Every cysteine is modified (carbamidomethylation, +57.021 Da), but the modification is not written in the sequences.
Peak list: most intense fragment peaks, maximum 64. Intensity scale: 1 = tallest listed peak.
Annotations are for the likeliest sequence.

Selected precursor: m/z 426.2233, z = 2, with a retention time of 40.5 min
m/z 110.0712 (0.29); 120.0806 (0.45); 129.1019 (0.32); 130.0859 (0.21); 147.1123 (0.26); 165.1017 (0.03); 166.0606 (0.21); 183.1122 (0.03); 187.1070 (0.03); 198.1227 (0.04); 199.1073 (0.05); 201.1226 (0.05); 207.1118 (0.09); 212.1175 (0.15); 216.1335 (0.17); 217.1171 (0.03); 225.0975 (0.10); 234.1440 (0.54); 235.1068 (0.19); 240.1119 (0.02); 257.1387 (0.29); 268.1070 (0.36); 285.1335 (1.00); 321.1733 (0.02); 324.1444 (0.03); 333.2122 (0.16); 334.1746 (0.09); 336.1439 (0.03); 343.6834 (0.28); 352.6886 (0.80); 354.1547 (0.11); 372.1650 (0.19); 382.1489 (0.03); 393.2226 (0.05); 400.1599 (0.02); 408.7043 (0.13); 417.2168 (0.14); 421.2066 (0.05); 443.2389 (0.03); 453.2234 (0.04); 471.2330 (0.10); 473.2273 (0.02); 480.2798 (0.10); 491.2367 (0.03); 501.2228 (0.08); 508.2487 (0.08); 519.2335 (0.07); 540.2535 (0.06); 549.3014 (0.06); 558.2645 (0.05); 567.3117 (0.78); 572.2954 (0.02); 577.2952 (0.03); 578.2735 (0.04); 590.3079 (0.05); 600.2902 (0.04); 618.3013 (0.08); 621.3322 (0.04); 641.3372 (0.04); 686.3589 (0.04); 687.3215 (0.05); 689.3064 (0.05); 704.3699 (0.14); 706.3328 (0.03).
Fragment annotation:
m/z 285.1335: b2
m/z 352.6886: y6++
m/z 567.3117: y5
m/z 234.1440: y2
m/z 120.0806: F immonium
m/z 129.1019: y1-H2O
m/z 257.1387: a2
m/z 110.0712: H immonium
m/z 343.6834: y6-H2O++
m/z 147.1123: y1
m/z 130.0859: y1-NH3
m/z 372.1650: b3
m/z 235.1068: int SF
m/z 216.1335: y2-H2O
m/z 333.2122: y3
m/z 417.2168: p-H2O++
m/z 704.3699: y6
m/z 354.1547: b3-H2O
m/z 480.2798: y4
m/z 225.0975: int HS
m/z 471.2330: int HSFV
m/z 334.1746: int SFV
m/z 207.1118: int SF-CO
m/z 501.2228: b4-H2O
m/z 618.3013: b5
m/z 519.2335: b4
m/z 549.3014: y5-H2O
m/z 687.3215: b6-H2O
m/z 421.2066: int SFVS
m/z 590.3079: a5
m/z 686.3589: y6-H2O
m/z 600.2902: b5-H2O
m/z 187.1070: int VS
m/z 491.2367: a4
m/z 217.1171: y2-NH3
Call: FHSFVSK (99%)
PTMs: none
Molecular formula: C41H58N10O10
Theoretical neutral mass: 850.4337 Da
Precursor mass error: -2.0 ppm
Explained intensity: 80%
Taxon: Homo sapiens

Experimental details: Origin (species): Homo sapiens. Precursor fragmentation: HCD.